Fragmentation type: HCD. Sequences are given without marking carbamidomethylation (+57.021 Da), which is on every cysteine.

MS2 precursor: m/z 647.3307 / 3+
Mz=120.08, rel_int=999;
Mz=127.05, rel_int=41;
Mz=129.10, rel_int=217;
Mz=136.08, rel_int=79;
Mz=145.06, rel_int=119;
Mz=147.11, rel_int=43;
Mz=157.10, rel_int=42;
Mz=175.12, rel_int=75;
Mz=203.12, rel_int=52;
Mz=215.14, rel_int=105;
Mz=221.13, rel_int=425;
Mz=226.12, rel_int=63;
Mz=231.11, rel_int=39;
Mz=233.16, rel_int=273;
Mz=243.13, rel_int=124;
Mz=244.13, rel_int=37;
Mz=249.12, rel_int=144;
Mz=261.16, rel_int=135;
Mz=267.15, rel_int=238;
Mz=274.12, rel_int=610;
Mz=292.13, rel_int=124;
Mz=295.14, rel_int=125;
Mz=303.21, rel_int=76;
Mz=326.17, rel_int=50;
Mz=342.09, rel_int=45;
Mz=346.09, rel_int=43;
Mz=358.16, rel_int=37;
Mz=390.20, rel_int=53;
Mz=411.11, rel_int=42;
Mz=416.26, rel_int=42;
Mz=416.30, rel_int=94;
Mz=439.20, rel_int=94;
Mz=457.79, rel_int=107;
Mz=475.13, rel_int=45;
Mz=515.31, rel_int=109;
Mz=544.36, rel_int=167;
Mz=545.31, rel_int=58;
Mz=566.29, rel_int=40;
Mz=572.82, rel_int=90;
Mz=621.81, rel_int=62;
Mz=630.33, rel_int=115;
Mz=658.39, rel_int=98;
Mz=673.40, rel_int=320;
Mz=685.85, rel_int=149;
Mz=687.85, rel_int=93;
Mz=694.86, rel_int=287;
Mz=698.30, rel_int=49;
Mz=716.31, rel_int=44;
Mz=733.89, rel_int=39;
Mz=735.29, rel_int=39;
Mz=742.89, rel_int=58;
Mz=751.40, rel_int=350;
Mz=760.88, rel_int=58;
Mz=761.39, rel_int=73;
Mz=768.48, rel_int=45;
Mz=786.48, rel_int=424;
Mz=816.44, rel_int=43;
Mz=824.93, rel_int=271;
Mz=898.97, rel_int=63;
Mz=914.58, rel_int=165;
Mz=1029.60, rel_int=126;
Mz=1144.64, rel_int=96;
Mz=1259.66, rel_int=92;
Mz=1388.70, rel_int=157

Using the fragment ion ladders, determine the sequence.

Converting the precursor at m/z 647.3307 (3+) to neutral mass gives 1938.970 Da.

y ions: C-terminus first, starting mass water plus a proton (19.018):
y1 147.11: +128.09 = K
y2 303.21: +156.10 = R
y3 416.30: +113.09 = L/I
y4 544.36: +128.06 = Q
y5 673.40: +129.04 = E
y6 786.48: +113.08 = L/I
y7 914.58: +128.10 = K
y8 1029.60: +115.02 = D
y9 1144.64: +115.04 = D
y10 1259.66: +115.02 = D
y11 1388.70: +129.04 = E
The whole peptide (MH+) lies 551.28 above the last y ion, matching a gap of unknown composition

Reading from the N-terminal end, the b series starts at a proton (1.007):
b ion 145.06: +144.05 = a gap that fits G + S (order open)
b ion 292.13: +147.07 = F
b ion 439.20: +147.07 = F

Across the two ladders, b 439.20 to the complement of y 1388.70: 113.08 = L/I

Combined: [gap 144.05]FFLEDDDKLEQLRK. These steps give only the mass of each gap. L = Leu or Ile.

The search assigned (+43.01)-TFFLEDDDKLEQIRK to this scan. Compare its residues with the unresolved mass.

144.05: (+43.01)-T, 144.053 by calculation
Calculated mass 1938.969 Da; observed 1938.970 Da.

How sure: 99%
Fragment ions:
| m/z | ion |
|---|---|
| 147.11 | y1 |
| 303.21 | y2 |
| 416.30 | y3 |
| 544.36 | y4 |
| 673.40 | y5 |
| 786.48 | y6 |
| 914.58 | y7 |
| 457.79 | y7^2+ |
| 1029.60 | y8 |
| 515.31 | y8^2+ |
| 1144.64 | y9 |
| 572.82 | y9^2+ |
| 1259.66 | y10 |
| 630.33 | y10^2+ |
| 1388.70 | y11 |
| 694.86 | y11^2+ |
| 751.40 | y12^2+ |
| 824.93 | y13^2+ |
| 145.06 | b1 |
| 292.13 | b2 |
| 439.20 | b3 |
| 129.10 | y1-H2O |
| 768.48 | y6-H2O |
| 685.85 | y11-H2O^2+ |
| 274.12 | b2-H2O |
| 215.14 | internal-LE-CO |
| 233.16 | internal-FL-CO |
| 243.13 | internal-LE |
| 244.13 | internal-DK |
| 261.16 | internal-FL |
| 267.15 | internal-FF-CO |
| 295.14 | internal-FF |
| 346.09 | internal-DDD |
| 358.16 | internal-LED |
| 390.20 | internal-FLE |
| 475.13 | internal-EDDD |
| 120.08 | immonium F |